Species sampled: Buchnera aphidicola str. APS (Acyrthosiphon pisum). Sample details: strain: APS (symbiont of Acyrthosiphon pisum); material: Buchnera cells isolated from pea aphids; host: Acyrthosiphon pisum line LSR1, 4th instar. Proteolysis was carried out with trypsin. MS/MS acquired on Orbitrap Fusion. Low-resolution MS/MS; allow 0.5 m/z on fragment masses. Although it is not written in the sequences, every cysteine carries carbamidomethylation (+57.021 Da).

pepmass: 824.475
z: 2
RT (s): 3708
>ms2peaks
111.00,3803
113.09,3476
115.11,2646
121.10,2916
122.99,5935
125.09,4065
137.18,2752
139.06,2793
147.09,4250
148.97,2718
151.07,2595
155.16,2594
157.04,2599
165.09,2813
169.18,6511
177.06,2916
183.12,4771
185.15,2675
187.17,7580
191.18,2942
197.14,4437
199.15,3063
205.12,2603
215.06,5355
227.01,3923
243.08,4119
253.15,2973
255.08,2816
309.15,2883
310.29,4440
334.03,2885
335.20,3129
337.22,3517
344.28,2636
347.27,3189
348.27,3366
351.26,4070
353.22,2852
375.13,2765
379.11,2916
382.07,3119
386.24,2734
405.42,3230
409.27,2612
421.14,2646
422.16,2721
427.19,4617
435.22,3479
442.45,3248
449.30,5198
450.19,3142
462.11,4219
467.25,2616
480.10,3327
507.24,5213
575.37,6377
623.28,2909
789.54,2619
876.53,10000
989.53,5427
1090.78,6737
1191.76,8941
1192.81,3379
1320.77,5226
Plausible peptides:
  LTLETTLSTIIDSLK: 99%
Mods: none; Theoretical neutral mass: 1646.9342 Da; Backbone bonds with an ion: 11 of 14; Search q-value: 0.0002; From protein: DNA-binding protein HU (hup, P57144); Precursor neutral mass: 1646.935 Da; Order not shown by the fragments: L1-T2, T9-I10, S13-L14
Ion assignments: y1 (147.09), y3 (347.27), y4 (462.11), y5 (575.37), y7 (789.54), y8 (876.53), y9 (989.53), y10 (1090.78), y11 (1191.76), y12 (1320.77), b2 (215.06), y7-H2O++ (386.24), b2-H2O (197.14), b3-H2O (310.29), a2 (187.17), y11 isotope (1192.81)